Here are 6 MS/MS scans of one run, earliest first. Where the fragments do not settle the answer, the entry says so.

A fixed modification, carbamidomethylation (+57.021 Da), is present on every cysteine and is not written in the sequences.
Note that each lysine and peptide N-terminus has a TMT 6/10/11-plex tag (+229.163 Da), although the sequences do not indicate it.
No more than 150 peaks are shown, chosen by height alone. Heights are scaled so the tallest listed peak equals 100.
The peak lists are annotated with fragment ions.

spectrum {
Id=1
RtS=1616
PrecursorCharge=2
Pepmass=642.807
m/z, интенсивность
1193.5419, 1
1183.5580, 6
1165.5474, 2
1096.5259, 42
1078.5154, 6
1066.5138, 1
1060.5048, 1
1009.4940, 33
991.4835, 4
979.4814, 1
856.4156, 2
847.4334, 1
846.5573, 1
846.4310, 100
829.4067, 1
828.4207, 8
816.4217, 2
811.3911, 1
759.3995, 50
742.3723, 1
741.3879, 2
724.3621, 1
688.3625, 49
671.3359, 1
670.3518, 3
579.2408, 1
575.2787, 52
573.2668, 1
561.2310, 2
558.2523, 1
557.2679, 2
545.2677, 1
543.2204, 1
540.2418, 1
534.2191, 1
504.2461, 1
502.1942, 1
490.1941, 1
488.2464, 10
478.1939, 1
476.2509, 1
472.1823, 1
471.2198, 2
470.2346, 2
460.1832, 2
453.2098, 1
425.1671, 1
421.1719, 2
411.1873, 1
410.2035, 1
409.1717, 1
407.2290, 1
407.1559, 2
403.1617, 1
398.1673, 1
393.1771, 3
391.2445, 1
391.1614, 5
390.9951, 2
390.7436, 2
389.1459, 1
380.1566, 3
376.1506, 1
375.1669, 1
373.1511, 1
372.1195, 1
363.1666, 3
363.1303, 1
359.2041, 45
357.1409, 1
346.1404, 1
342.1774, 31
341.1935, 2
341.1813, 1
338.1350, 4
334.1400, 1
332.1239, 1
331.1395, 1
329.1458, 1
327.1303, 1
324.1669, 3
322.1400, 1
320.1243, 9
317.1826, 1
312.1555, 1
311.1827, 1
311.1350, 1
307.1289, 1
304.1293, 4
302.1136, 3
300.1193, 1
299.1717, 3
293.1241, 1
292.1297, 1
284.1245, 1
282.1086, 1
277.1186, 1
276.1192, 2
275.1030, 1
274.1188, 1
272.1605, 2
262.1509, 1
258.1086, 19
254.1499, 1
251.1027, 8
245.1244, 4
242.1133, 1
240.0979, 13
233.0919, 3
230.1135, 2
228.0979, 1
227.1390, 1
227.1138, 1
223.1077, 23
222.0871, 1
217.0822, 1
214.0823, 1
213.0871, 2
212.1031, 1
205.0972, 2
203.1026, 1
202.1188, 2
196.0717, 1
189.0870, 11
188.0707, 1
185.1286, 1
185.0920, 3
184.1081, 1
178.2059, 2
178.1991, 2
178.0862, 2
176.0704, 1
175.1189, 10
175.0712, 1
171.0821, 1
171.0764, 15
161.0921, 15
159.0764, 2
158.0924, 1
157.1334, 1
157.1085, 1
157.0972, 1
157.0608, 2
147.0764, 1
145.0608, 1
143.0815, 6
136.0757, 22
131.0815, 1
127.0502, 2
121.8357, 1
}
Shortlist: no peptide assigned

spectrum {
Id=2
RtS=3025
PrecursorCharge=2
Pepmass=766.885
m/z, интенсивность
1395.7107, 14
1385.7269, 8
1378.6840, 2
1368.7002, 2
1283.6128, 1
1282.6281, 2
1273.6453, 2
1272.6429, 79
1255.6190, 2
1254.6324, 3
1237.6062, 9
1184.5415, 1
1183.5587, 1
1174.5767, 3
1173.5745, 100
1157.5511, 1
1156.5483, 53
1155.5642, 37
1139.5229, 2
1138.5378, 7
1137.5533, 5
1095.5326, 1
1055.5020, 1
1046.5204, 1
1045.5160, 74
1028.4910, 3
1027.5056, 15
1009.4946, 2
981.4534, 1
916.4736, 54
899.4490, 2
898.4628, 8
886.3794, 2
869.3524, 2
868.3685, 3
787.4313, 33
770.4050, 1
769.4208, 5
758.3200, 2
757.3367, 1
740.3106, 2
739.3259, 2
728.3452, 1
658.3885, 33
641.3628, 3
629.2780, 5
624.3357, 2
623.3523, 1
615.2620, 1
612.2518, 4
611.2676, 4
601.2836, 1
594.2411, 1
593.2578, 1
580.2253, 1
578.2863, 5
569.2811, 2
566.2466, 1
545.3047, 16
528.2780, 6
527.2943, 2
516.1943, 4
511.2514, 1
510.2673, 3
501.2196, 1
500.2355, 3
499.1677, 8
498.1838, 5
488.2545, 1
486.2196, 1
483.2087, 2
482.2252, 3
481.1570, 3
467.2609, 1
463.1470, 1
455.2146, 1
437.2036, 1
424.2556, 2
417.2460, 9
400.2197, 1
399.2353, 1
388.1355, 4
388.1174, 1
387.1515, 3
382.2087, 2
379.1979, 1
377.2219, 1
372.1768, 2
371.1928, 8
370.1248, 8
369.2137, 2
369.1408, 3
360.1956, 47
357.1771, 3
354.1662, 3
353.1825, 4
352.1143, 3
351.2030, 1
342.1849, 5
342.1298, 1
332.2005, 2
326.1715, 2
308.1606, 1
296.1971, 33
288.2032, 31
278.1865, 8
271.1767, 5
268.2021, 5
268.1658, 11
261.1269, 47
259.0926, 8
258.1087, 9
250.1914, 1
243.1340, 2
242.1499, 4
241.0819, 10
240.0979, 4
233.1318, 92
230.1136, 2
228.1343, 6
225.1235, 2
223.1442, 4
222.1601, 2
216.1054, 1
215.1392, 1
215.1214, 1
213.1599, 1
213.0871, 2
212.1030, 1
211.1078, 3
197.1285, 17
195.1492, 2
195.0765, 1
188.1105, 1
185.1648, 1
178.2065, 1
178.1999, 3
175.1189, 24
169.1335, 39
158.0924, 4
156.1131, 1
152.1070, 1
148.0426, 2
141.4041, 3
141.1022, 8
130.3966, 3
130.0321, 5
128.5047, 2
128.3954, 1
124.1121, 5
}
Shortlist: unassigned

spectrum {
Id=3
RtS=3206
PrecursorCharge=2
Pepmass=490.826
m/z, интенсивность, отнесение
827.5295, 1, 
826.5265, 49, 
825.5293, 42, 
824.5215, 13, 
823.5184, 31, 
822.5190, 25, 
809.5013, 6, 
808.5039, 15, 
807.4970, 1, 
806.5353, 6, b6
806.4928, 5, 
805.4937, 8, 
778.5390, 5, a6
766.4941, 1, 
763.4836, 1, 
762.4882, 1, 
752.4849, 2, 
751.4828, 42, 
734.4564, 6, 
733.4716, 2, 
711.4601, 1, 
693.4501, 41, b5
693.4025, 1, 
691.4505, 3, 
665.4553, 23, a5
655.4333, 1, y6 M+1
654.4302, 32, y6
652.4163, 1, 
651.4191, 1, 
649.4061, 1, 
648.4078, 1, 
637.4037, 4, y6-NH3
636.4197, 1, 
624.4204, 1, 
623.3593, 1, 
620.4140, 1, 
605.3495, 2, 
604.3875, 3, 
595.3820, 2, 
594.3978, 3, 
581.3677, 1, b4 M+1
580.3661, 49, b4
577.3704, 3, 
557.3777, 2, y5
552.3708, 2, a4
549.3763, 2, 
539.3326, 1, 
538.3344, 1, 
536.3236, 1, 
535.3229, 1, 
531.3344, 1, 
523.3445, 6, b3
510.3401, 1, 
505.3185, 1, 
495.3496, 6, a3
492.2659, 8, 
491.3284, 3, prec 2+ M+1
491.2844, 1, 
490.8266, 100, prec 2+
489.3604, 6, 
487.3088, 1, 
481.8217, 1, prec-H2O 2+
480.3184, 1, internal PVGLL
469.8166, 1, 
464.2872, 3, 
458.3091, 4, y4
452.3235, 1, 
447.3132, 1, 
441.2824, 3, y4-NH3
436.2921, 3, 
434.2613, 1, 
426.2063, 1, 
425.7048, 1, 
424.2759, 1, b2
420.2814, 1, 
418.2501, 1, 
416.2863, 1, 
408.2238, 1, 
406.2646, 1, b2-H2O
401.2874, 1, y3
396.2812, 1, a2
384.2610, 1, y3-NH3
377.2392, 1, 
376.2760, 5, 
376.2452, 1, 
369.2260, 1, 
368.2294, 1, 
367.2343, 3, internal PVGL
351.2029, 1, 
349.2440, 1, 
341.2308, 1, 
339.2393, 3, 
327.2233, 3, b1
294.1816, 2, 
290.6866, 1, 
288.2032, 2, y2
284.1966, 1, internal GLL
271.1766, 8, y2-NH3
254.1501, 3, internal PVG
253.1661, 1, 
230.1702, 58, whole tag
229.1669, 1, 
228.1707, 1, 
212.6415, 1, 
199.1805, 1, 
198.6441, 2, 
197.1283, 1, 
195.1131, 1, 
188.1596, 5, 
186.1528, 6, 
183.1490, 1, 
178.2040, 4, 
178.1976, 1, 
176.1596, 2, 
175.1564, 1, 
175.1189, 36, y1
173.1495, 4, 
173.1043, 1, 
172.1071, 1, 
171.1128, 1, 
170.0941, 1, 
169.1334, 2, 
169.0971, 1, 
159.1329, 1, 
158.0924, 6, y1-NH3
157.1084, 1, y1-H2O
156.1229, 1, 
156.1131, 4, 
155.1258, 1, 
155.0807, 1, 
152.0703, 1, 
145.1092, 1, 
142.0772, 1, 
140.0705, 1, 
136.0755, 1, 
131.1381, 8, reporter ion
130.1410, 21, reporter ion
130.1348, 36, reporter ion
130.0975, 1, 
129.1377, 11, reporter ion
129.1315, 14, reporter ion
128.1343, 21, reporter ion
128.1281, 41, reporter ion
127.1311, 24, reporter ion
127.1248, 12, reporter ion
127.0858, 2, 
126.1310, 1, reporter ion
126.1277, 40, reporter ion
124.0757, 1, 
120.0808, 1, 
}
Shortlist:
- PPVGLLR, probability 90%

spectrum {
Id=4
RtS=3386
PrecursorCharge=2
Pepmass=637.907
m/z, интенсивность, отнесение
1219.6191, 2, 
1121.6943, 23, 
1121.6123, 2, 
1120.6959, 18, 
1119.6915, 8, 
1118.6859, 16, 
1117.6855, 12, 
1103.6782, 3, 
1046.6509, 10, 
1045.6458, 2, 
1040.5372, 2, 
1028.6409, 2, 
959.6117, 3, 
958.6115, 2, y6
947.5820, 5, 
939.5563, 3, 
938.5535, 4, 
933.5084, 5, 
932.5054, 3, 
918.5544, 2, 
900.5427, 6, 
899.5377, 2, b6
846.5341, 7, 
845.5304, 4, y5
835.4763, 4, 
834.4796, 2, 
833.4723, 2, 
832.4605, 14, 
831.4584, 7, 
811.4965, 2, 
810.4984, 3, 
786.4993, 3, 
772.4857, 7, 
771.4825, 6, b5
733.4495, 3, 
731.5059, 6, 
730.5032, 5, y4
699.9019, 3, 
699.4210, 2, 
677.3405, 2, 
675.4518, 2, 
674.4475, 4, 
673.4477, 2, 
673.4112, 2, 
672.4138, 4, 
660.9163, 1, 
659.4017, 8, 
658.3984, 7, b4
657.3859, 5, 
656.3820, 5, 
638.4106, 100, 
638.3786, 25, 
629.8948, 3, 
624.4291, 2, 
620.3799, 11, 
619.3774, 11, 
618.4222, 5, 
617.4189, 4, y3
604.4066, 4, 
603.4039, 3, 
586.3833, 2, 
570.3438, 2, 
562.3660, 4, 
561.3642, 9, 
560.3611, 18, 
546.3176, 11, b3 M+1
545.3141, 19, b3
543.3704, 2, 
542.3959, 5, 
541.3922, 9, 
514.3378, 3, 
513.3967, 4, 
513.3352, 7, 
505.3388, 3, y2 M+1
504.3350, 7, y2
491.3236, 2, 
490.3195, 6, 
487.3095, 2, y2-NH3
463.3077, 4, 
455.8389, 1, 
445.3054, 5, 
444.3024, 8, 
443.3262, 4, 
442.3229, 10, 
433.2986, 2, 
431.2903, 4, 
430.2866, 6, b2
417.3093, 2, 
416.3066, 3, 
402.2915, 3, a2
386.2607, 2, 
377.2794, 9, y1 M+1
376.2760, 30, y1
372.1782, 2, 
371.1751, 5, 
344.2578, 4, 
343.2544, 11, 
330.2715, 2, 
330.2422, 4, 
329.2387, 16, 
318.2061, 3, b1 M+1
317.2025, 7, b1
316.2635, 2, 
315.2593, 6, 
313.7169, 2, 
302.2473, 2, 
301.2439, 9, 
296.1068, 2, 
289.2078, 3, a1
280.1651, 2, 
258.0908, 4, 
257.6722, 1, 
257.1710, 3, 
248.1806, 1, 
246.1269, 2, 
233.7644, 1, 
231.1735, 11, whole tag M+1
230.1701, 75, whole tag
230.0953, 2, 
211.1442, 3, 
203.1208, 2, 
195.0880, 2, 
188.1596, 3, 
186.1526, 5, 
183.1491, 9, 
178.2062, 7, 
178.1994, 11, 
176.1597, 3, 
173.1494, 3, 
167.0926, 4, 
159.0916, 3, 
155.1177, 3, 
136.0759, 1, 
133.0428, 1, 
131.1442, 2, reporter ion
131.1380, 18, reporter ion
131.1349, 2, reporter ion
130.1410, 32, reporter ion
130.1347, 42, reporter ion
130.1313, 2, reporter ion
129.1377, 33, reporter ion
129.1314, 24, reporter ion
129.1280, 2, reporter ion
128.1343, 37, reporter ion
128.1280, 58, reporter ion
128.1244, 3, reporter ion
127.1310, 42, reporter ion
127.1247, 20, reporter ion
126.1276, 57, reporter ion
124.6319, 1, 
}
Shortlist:
- SIDLIQK, probability 75%
- SIDILQK, probability 10%
- another sequence or form, probability 15%

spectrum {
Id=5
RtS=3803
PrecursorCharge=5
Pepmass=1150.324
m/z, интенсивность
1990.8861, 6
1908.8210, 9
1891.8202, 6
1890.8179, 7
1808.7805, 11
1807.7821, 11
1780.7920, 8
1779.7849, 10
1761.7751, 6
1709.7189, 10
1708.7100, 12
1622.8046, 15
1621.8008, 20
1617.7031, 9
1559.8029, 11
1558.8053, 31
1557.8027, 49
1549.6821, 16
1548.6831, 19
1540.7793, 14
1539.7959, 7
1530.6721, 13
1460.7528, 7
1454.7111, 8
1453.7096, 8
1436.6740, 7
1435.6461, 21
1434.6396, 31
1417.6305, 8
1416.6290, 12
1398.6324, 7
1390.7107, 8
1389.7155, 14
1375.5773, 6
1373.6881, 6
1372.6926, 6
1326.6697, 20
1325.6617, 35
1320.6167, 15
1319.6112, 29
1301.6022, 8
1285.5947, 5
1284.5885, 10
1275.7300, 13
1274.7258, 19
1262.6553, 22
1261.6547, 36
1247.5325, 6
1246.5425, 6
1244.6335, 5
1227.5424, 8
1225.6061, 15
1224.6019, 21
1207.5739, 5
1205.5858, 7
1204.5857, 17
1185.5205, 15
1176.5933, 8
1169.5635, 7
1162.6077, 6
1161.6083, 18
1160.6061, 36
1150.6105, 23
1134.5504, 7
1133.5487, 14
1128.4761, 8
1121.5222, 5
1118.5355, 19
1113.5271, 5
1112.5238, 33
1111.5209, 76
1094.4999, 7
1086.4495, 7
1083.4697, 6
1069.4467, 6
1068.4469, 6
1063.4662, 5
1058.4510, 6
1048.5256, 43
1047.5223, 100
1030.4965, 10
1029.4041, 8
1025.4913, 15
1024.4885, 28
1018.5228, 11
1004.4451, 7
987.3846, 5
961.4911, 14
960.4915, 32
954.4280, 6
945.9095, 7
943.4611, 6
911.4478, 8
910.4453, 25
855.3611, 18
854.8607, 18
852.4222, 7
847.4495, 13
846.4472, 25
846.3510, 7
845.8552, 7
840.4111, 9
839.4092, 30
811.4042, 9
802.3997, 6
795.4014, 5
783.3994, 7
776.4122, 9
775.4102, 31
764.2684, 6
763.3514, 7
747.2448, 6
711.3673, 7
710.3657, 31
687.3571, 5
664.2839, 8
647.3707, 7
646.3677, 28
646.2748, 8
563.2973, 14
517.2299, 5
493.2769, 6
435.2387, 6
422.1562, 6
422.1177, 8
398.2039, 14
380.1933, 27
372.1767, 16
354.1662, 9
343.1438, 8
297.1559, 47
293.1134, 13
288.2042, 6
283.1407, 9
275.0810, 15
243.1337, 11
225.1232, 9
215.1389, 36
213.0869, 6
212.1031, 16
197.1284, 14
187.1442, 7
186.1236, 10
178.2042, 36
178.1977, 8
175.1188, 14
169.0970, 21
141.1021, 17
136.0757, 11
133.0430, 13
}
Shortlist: none found

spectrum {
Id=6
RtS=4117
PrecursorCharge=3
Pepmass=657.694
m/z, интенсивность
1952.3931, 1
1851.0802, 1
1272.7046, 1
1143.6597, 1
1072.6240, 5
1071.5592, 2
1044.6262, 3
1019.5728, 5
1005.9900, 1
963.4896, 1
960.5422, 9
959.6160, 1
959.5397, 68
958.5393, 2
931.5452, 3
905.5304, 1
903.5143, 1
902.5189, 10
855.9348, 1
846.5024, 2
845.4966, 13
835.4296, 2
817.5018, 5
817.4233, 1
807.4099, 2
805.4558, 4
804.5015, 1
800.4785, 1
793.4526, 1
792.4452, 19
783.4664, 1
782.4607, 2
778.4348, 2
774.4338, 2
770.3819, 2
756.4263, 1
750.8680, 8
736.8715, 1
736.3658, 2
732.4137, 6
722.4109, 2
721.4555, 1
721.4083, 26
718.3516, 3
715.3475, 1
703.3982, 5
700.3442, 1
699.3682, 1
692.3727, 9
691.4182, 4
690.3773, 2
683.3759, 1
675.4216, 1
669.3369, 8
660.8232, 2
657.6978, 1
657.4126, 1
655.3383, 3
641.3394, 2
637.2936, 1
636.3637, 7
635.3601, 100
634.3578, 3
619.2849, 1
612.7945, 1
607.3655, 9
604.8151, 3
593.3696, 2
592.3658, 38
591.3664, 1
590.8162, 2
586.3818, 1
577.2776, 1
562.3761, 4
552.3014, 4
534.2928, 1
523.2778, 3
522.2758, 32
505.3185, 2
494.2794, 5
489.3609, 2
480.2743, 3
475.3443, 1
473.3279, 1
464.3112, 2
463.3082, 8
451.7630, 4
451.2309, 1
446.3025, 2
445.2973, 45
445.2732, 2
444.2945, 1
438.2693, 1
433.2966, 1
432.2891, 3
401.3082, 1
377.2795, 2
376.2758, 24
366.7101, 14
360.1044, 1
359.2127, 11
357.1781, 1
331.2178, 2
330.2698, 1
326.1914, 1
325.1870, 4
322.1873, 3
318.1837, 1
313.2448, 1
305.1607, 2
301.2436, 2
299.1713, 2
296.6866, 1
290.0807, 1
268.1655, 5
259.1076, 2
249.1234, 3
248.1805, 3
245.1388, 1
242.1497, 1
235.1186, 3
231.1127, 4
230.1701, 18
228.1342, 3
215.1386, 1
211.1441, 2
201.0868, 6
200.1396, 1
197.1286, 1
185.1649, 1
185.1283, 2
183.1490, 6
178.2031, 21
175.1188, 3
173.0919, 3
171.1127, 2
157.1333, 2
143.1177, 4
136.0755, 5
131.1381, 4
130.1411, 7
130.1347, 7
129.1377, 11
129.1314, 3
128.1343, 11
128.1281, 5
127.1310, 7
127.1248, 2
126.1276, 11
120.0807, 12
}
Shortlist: unidentified

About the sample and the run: Sampled organism(s): Mus musculus. The sample: run type: fraction series; material: liver; genotype: Hlcs floxed; time: 24 h fasted; tmt mix: eGFP-injected control and iCre-injected Hlcs liver knockout; fraction: 9. Protein digestion was performed with trypsin. Data were collected with HCD fragmentation on Orbitrap Fusion Lumos.